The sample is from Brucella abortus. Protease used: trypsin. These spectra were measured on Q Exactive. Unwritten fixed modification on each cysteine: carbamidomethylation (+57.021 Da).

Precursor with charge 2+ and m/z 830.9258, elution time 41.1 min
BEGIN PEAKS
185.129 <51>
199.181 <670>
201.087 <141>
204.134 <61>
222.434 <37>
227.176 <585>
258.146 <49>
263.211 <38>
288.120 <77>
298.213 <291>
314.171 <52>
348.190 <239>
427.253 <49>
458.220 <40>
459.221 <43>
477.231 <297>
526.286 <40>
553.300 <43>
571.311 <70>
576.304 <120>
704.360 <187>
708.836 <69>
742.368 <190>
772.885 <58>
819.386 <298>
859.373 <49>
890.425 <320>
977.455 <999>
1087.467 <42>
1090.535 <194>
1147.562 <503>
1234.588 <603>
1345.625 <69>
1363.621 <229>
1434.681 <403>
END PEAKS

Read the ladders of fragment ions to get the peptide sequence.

The 2+ precursor at m/z 830.9258 corresponds to a neutral mass of 1659.837 Da.

Take water plus a proton (19.018) as the start and read the y series from the C-terminus:
y2 204.134: +185.116 = a gap that may be G + K (this step gives no order)
y4 348.190: +144.056 = a gap that may be G + S (this step gives no order)
y5 477.231: +129.041 = E
y6 576.304: +99.073 = V
y7 704.360: +128.056 = Q
y8 819.386: +115.026 = D
y9 890.425: +71.039 = A
y10 977.455: +87.030 = S
y11 1090.535: +113.080 = L/I
y12 1147.562: +57.027 = G
y13 1234.588: +87.026 = S
y14 1363.621: +129.033 = E
Beyond the last y ion, up to the whole peptide (MH+): 297.22 = an unassigned stretch

In the b series, reading runs from the N-terminus and begins at a proton (1.007):
b2 227.176: +226.169 = a gap consistent with L/I + L/I
b3 298.213: +71.037 = A
b4 427.253: +129.040 = E
b6 571.311: +144.058 = a gap that may be G + S (this step gives no order)

These steps get as far as {226.169}AESGLSADQVE{144.056}{185.116}, leaving the gaps open. Leu and Ile weigh the same, so both are written L.

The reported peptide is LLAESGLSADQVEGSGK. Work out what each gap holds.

LL accounts for the 226.169 gap (calc. 226.168).
GS accounts for the 144.056 gap (calc. 144.053).
GK accounts for the 185.116 gap (calc. 185.116).
Calculated mass 1659.832 Da; observed 1659.837 Da.

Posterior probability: 99%
Explained peaks: 185.13 is internal LA | 199.18 is a(2) | 201.09 is internal AE | 204.13 is y(2) | 227.18 is b(2) | 258.15 is internal SGL | 288.12 is internal AES | 298.21 is b(3) | 314.17 is internal LAE | 348.19 is y(4) | 427.25 is b(4) | 459.22 is y(5)-H2O | 477.23 is y(5) | 553.30 is b(6)-H2O | 571.31 is b(6) | 576.30 is y(6) | 704.36 is y(7) | 708.84 is y(15)-H2O²⁺ | 819.39 is y(8) | 890.43 is y(9) | 977.46 is y(10) | 1090.54 is y(11) | 1147.56 is y(12) | 1234.59 is y(13) | 1345.63 is y(14)-H2O | 1363.62 is y(14) | 1434.68 is y(15)